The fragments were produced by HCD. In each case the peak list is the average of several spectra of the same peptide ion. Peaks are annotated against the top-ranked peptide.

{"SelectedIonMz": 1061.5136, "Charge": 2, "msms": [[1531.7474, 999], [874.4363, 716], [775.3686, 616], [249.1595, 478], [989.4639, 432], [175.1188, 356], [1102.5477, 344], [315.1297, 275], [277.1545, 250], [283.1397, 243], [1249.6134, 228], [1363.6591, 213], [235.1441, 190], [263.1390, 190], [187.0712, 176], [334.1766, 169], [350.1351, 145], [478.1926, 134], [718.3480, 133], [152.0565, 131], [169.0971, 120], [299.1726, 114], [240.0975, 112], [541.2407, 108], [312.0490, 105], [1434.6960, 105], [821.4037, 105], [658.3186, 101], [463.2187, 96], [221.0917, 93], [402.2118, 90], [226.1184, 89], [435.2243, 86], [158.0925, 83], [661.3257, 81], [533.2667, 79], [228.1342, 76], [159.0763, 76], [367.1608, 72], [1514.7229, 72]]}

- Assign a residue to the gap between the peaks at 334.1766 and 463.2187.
  Observed difference: 129.0421. Matching residue: glutamate (E). Residue mass: 129.0426.

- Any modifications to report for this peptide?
  No, there is none to report.

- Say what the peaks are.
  {"y1-NH3": 158.09, "int(GE-CO)": 159.08, "int(PA)": 169.10, "y1": 175.12, "int(GE)": 187.07, "int(YG)": 221.09, "int(QP)": 226.12, "a2": 249.16, "b2": 277.15, "int(PAN)": 283.14, "int(GEQ)": 315.13, "b3": 334.18, "int(YGE)": 350.14, "a4": 435.22, "b4": 463.22, "int(YGEQ)": 478.19, "y4": 533.27, "int(PANFLD)": 658.32, "y6": 661.33, "y7": 718.35, "y8": 775.37, "y16-H2O^2": 821.40, "y9": 874.44, "y10": 989.46, "y11": 1102.55, "y12": 1249.61, "y13": 1363.66, "y14": 1434.70, "y15-NH3": 1514.72, "y15": 1531.75}

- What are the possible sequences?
  1. LYGEQPANFLDVGGGATQER: 99%

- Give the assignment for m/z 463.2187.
  m/z 463.2187 corresponds to b4, i.e. the first 4 residues (LYGE), charge 1+.

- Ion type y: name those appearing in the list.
  y1, y4, y6, y7, y8, y9, y10, y11, y12, y13, y14 and y15.

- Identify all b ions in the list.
  b2, b3 and b4.

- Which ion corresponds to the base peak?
  The peak at m/z 1531.7474 belongs to y15, i.e. the last 15 residues (PANFLDVGGGATQER), charge 1+.